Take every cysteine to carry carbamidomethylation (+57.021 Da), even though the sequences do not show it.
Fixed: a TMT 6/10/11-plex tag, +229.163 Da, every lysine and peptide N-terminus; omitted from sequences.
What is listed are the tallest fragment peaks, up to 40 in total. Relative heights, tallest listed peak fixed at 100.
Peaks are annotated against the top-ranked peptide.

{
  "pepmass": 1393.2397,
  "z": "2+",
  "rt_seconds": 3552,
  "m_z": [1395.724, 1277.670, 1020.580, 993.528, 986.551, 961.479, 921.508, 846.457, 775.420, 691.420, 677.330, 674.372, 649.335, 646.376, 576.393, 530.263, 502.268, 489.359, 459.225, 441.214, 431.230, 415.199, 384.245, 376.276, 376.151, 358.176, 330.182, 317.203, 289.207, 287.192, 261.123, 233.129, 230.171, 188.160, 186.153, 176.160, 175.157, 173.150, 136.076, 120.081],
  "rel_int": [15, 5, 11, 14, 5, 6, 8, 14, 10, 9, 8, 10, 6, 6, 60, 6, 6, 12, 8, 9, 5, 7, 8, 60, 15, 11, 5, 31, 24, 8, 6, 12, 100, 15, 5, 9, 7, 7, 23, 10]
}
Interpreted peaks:
376.276  y1 +K
489.359  y2 +I
576.393  y3 +S
691.420  y4 +D
921.508  y6 +TE
1020.580  y7 +V
1395.724  y10 +PYD
317.203  b1 +S
674.372  b4 +PPY
775.420  b5 +T
846.457  b6 +A
993.528  b7 +F
1277.670  b10 +LGN
289.207  a1
646.376  a4
233.129  int(PY-CO)
261.123  int(PY)
358.176  int(PPY)
376.151  int(PYD)
459.225  int(PPYT)
530.263  int(PPYTA)
677.330  int(PPYTAF)
120.081  immonium F
136.076  immonium Y
230.171  intact tag
First choice: SPPYTAFLGNLPYDVTEDSIK
Confidence: high
Modifications: only the fixed ones
Molecular formula: C123[13C]8H199N25[15N]2O39
Calculated monoisotopic mass: 2784.4628 Da
Precursor mass error: +0.7 ppm
Backbone bonds with an ion: 13 of 20
Organism: Mus musculus
Measured neutral mass: 2784.465 Da

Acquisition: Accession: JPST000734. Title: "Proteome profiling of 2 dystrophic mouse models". Sample: Mus musculus. Recorded for this sample: strain: C57BL/6 background; material: tibialis anterior muscle; health: mixed: healthy and Duchenne muscular dystrophy models; multiplexed genotypes: wild type, mdx, mdx52 (3 mice each); fraction: IEF fraction 23. Protein digestion was performed with trypsin. The spectra come from Q Exactive, and fragmentation was by HCD.